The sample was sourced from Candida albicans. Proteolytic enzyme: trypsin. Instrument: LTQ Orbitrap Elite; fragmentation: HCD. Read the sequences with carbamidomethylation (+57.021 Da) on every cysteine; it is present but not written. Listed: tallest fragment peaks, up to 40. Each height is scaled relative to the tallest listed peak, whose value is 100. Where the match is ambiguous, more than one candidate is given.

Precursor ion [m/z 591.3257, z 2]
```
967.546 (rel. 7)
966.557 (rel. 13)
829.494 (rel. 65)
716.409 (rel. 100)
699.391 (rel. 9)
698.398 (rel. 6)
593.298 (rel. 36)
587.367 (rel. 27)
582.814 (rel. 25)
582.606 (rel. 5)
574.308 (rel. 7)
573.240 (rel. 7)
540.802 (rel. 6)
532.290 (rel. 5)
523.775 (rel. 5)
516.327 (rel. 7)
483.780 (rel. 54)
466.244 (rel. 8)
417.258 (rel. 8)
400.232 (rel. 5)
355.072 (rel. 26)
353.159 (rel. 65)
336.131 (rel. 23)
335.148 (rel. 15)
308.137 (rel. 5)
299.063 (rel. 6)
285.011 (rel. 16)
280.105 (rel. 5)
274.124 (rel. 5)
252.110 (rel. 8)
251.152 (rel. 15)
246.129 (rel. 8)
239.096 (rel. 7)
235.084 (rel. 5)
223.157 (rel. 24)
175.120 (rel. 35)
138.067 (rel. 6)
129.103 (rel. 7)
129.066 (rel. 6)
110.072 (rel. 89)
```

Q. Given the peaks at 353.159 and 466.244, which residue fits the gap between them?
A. The gap comes to 113.085. The residue that fits is leucine or isoleucine (L/I), residue mass 113.084.

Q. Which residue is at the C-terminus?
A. Arginine [R].

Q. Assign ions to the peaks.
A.
110.072,Imm-H
175.120,y(1)
223.157,HI-CO internal
251.152,HI internal
252.110,NH internal
335.148,b(3)-H2O
336.131,b(3)-NH3
353.159,b(3)
400.232,y(3)-NH3
417.258,y(3)
466.244,b(4)
483.780,y(8)++
516.327,y(4)
532.290,y(9)-NH3++
540.802,y(9)++
582.814,precursor-NH3++
587.367,y(5)
698.398,y(6)-H2O
716.409,y(6)
829.494,y(7)
966.557,y(8)

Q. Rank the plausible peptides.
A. TNHIEAVNKR
Confidence in the match: 0.99
Also possible: n/a

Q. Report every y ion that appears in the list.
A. y1, y3, y4, y5, y6, y7, y8 and y9.

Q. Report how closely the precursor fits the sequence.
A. The expected m/z is 591.3229, making the error +4.7 ppm.